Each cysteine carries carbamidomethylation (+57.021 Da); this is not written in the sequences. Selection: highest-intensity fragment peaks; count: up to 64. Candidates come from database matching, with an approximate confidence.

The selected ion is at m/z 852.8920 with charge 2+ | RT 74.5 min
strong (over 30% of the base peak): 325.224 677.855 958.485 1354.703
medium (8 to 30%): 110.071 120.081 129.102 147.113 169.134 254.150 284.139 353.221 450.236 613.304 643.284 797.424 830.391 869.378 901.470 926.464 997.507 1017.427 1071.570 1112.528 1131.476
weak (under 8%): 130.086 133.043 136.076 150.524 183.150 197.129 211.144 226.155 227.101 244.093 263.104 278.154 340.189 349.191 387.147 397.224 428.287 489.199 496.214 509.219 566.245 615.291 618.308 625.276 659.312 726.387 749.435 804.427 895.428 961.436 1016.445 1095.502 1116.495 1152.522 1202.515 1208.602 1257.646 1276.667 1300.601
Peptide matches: {"WSMPELMPDPSAESK": "90%"}
Calculated mass: 1703.7535 Da; Intensity explained: 8%; Bond coverage: 5 of 14; Source protein: Chromodomain helicase DNA binding protein 3 (Chd3, B1AR17); Protein positions: 1564-1578; Residues the ladder does not order: W1-M3, P4-L6, P8-D9, P10-S14
Assigned peaks: {"147.113": "y1", "618.308": "y6", "830.391": "y8", "961.436": "y9", "1300.601": "y12", "129.102": "y1-H2O", "130.086": "y1-NH3", "387.147": "b3-H2O"}
Likely also present: GSVHDFPEFDANQDAEALYTAMK/3 at m/z 852.72, with y2 278.154, y3 349.191, y4 450.236, b5 496.214, y5 613.304, b6 643.284, y6 726.387, y7 797.424, b8 869.378, y8 926.464, y9 997.507, b9 1016.445, y10 1112.528, b10 1131.476, b11 1202.515

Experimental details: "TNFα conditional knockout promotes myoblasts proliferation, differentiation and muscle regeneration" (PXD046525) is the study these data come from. The sample is from Mus musculus. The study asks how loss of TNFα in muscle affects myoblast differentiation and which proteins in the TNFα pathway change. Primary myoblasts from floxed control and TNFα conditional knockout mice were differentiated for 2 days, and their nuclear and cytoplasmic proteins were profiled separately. Conditions of this sample: material: primary myoblasts; genotype: floxed control (Tnf flox); time: 2 days differentiation; extract: nuclear protein fraction. The proteins had been digested by trypsin. Mass spectrometer Orbitrap Exploris 480, fragmentation HCD.